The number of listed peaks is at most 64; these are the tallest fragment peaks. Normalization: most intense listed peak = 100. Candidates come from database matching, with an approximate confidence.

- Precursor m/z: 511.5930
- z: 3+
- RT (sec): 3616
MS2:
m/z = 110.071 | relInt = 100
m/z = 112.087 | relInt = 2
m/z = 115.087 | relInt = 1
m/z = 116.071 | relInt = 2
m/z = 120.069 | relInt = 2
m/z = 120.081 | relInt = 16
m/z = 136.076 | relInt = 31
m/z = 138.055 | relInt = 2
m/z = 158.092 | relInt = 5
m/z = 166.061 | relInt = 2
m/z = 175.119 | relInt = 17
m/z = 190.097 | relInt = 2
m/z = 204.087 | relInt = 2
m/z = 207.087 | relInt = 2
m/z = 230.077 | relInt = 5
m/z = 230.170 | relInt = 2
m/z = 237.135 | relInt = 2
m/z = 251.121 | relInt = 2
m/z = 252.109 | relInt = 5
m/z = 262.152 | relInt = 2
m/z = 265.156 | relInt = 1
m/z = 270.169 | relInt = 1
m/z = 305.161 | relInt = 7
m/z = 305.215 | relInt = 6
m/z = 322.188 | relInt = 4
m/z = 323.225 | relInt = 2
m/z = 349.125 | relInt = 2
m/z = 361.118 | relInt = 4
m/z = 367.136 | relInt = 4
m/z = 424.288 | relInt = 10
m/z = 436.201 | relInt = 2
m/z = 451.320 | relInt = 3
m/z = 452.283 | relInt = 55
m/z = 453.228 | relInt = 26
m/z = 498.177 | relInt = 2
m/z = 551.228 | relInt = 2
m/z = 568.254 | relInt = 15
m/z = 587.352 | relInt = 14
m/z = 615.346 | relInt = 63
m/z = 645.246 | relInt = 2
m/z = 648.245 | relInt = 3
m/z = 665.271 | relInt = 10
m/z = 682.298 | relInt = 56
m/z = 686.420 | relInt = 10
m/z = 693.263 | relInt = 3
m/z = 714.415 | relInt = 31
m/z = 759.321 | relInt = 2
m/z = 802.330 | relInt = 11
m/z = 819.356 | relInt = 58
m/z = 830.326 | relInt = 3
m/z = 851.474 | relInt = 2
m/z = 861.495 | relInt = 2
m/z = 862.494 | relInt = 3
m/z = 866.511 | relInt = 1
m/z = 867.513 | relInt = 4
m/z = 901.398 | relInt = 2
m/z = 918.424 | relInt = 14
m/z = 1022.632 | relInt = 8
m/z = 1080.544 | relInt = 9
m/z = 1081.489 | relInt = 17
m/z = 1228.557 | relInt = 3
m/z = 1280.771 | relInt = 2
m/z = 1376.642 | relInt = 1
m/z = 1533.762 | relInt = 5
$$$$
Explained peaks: imm(H) = 110.071, imm(R-NH3) = 112.087, imm(F) = 120.081, imm(Y) = 136.076, y1-NH3 = 158.092, y1 = 175.119, internal ND = 230.077, internal VH = 237.135, internal HN = 252.109, y2-NH3 = 305.161, tag ion = 305.215, y2 = 322.188, internal NDM = 361.118, internal HND = 367.136, a1 = 424.288, y3-NH3 = 436.201, b1 = 452.283, y3 = 453.228, internal HNDM = 498.177, y4-NH3 = 551.228, y4 = 568.254, a2 = 587.352, b2 = 615.346, y5-NH3 = 665.271, y5 = 682.298, a3 = 686.420, b3 = 714.415, y6-NH3 = 802.330, y6 = 819.356, b4 = 851.474, y7-NH3 = 901.398, y7 = 918.424, b6 = 1080.544, y8 = 1081.489
Peptide matches:
1. [+304.2071]-FYVHNDMFR - 0.99
Mods: a TMTpro tag on the N-terminus | Theoretical neutral mass: 1531.7567 Da | Intensity explained: 89% | Bond coverage: 8 of 8 | Protein: G3BP stress granule assembly factor 2 (G3bp2, A0ABK0L449) | Order taken from the database: none

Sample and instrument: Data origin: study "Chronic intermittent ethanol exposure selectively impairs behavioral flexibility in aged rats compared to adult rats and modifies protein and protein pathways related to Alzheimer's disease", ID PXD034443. The sample was taken from Rattus norvegicus. Recorded for this sample: material: hippocampus; time: young adult (8 weeks old at start); tmt mix: ethanol gavage and water gavage rats; fraction: 12. Enzyme used for proteolysis: trypsin. The mass spectrometer used for acquisition was Q Exactive HF.